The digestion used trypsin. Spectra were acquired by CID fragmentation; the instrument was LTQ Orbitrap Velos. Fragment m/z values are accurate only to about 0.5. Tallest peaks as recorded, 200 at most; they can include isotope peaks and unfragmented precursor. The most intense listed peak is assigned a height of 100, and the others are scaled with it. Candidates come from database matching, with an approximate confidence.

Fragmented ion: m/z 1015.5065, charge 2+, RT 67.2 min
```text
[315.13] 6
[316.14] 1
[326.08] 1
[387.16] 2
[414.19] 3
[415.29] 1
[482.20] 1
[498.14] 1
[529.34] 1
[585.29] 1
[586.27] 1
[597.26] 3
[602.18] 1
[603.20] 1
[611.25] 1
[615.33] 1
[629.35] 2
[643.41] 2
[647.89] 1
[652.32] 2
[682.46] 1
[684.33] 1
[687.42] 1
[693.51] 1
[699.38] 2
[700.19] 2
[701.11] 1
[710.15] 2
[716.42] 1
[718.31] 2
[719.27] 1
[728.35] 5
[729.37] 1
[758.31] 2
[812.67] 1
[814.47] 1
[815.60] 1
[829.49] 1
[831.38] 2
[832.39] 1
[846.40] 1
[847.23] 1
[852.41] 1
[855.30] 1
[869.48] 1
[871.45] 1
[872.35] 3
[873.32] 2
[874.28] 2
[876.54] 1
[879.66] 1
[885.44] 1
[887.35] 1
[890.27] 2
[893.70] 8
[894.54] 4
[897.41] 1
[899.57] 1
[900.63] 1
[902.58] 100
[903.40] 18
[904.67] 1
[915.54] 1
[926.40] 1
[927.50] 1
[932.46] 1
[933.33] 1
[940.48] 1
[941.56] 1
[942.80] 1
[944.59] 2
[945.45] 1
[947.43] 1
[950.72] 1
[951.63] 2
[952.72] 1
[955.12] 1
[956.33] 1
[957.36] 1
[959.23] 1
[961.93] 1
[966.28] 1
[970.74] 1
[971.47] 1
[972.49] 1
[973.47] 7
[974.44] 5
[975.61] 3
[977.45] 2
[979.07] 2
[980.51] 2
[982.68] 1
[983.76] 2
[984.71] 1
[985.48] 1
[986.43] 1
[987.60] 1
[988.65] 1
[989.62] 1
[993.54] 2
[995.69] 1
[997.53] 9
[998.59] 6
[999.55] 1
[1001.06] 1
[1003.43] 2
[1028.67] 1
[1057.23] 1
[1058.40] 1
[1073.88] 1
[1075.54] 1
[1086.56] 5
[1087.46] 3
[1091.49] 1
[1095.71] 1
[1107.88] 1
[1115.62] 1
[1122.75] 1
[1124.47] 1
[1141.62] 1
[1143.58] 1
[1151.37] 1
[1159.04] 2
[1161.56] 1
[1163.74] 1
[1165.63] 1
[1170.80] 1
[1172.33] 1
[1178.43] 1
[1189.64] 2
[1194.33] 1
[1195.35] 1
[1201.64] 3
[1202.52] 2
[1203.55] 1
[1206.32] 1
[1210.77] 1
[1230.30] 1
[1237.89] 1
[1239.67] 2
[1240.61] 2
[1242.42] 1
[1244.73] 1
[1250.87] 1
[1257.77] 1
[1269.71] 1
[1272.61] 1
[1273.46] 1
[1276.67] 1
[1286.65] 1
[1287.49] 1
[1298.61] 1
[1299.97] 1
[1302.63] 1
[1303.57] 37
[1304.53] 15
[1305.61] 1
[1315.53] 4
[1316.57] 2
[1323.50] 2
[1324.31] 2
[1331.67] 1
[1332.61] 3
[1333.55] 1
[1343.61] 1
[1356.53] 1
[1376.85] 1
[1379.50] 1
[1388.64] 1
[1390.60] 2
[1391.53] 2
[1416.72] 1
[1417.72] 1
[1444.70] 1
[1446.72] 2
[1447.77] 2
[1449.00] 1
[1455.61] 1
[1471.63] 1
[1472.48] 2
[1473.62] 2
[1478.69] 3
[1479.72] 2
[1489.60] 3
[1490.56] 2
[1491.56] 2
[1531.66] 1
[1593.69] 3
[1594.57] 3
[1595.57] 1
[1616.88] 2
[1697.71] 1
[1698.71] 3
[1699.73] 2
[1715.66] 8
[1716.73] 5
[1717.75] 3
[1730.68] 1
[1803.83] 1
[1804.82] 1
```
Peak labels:
  315.13 y3
  414.19 y4
  415.29 y4 iso1
  758.31 y7
  872.35 y8
  873.32 y8 iso1
  902.58 y16++
  973.47 y9
  974.44 y9 iso1
  1086.56 y10
  1087.46 y10 iso1
  1201.64 y11
  1202.52 y11 iso1
  1315.53 y12
  1316.57 y12 iso1
  1478.69 y13
  1479.72 y13 iso1
  1593.69 y14
  1594.57 y14 iso1
  1698.71 b15-NH3
  1699.73 b15-NH3 iso1
  1715.66 b15
  1716.73 b15 iso1
Top candidate: LLPLDYNDLTNDNDVPAK
Match confidence: 99%
Modifications: none
Chemical formula: C89H140N22O32
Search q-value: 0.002
Measured neutral mass: 2028.998 Da